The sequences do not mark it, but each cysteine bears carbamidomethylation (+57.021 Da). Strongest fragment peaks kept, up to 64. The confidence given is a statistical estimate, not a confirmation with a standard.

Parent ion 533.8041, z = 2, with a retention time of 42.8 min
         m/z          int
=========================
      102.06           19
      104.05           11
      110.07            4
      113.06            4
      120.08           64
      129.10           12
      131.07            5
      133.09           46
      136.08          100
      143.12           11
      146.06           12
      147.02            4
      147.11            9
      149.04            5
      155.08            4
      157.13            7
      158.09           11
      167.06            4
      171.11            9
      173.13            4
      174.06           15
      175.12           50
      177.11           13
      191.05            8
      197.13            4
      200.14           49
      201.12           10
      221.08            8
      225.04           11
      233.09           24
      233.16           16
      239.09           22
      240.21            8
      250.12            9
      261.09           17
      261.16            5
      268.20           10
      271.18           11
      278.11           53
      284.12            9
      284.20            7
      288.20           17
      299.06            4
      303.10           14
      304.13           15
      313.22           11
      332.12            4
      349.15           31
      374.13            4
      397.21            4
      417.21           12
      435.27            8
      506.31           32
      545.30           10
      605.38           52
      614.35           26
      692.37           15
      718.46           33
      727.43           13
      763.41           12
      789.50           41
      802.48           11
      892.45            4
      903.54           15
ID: YNALVAFIR - very strong
Mods: none; Elemental formula: C51H79N13O12; Mass error: -3.2 ppm; Explained intensity: 54%; Source protein: Threonine--tRNA ligase, mitochondrial (TARS2, Q9BW92); Location: 332-340; Neutral mass: 1065.594 Da
Peaks accounted for: imm(F) at 120.08; imm(Y) at 136.08; int(VA-CO) at 143.12; y1-NH3 at 158.09; int(VA) at 171.11; y1 at 175.12; int(FI-CO) at 233.16; a2 at 250.12; b2-NH3 at 261.09; int(FI) at 261.16; y2-NH3 at 271.18; b2 at 278.11; int(ALV) at 284.20; y2 at 288.20; b3-NH3 at 332.12; b3 at 349.15; y3 at 435.27; y4 at 506.31; y5 at 605.38; y6 at 718.46; y7 at 789.50; y8 at 903.54

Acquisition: The sample was prepared from Homo sapiens. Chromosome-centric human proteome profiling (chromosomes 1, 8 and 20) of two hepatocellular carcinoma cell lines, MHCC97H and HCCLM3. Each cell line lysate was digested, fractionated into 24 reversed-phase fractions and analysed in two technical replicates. The fragmentation method was HCD.